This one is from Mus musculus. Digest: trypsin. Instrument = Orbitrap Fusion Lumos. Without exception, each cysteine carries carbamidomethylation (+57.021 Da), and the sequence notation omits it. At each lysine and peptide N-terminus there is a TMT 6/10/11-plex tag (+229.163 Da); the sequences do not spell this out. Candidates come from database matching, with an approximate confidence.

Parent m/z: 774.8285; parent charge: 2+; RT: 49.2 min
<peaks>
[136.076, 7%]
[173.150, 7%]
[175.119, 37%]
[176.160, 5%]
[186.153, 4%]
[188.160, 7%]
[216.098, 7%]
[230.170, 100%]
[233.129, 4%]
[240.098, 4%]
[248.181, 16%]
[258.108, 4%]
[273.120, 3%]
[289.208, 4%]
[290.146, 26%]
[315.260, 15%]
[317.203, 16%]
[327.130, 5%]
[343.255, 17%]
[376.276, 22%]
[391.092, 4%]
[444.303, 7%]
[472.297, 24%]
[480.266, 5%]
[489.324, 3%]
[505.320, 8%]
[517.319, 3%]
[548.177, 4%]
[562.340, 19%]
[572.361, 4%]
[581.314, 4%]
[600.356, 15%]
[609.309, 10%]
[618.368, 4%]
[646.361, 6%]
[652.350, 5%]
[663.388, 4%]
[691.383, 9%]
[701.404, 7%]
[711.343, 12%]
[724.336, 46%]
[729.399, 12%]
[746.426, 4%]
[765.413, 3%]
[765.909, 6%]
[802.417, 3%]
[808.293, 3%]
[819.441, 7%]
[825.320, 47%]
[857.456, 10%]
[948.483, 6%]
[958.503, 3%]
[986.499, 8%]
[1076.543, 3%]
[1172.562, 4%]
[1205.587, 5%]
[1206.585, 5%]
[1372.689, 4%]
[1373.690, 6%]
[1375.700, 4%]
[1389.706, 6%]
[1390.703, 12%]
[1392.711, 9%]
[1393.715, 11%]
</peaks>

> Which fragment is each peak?
y1 +R = 175.119, y2 +D = 290.146, y6 = 825.320, b1 +S = 317.203, b2 +Y = 480.266, b3 +E = 609.309, b4 +D = 724.336, y2-NH3 = 273.120, y4-NH3 = 548.177, y6-NH3 = 808.293, a1 = 289.208, a3 = 581.314, int. CDD = 391.092, Imm-Y = 136.076, cleaved tag = 230.170

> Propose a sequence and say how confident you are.
SYEDPYCDDR, probability 99%
Probable second peptide in the scan: LEQEQEGEK [z=2] - y1 = 376.276, b2 = 472.297, y2 = 505.320, y3 = 562.340, b3 = 600.356, y4 = 691.383, b4 = 729.399, y5 = 819.441, b5 = 857.456, y6 = 948.483, b6 = 986.499, y7 = 1076.543, b8 = 1172.562, y8 = 1205.587